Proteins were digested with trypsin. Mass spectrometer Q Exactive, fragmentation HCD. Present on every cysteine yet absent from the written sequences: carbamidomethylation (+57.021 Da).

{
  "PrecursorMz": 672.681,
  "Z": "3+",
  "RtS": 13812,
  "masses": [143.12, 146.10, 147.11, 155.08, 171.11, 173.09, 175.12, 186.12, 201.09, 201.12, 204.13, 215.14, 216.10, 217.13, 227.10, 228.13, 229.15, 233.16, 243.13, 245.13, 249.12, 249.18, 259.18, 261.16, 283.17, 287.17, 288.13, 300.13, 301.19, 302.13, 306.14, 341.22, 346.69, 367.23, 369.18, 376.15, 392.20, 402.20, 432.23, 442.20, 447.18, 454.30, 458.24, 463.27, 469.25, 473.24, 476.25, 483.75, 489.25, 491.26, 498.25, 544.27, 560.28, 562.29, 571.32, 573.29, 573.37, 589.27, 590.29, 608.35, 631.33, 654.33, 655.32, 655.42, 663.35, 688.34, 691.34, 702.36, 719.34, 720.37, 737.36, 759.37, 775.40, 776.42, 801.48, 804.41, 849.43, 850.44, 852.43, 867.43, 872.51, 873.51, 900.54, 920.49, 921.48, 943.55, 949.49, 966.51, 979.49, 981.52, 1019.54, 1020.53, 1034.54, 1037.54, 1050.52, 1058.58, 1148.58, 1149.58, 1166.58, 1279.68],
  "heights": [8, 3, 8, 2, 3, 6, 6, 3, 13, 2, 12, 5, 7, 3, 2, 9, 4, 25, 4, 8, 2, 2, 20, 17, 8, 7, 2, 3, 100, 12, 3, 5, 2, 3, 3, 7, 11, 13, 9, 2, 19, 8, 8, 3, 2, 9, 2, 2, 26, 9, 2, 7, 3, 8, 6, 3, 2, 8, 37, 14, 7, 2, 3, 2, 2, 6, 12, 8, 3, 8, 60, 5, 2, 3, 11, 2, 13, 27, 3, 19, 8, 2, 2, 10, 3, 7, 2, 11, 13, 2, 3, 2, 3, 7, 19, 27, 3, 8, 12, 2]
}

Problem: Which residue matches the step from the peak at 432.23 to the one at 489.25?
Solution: A difference of 57.02 is observed; it matches glycine (G), residue mass 57.02.

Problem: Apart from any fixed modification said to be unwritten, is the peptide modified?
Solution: No reportable modification.

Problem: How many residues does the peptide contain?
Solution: It has 18 residues.

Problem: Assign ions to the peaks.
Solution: 147.11 is y1 | 204.13 is y2 | 301.19 is y3 | 432.23 is y4 | 489.25 is y5 | 245.13 is y5^2+ | 590.29 is y6 | 737.36 is y7 | 369.18 is y7^2+ | 850.44 is y8 | 979.49 is y9 | 1050.52 is y10 | 261.16 is b2 | 476.25 is b4 | 720.37 is b6 | 867.43 is b7 | 966.51 is b8 | 1037.54 is b9 | 1166.58 is b10 | 1279.68 is b11 | 186.12 is y2-H2O | 283.17 is y3-H2O | 719.34 is y7-H2O | 458.24 is b4-H2O | 702.36 is b6-H2O | 1019.54 is b9-H2O | 233.16 is a2 | 143.12 is internal VA-CO | 155.08 is internal PG | 171.11 is internal VA | 173.09 is internal AE-CO | 201.09 is internal AE | 201.12 is internal LS | 215.14 is internal EI-CO | 216.10 is internal SQ | 243.13 is internal EI | 249.12 is internal FT | 288.13 is internal FTG-H2O | 306.14 is internal FTG | 392.20 is internal PFF | 491.26 is internal PFFV | 691.34 is internal PFFVAE

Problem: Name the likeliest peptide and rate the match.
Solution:
  FLSQPFFVAEIFTGMPGK 99%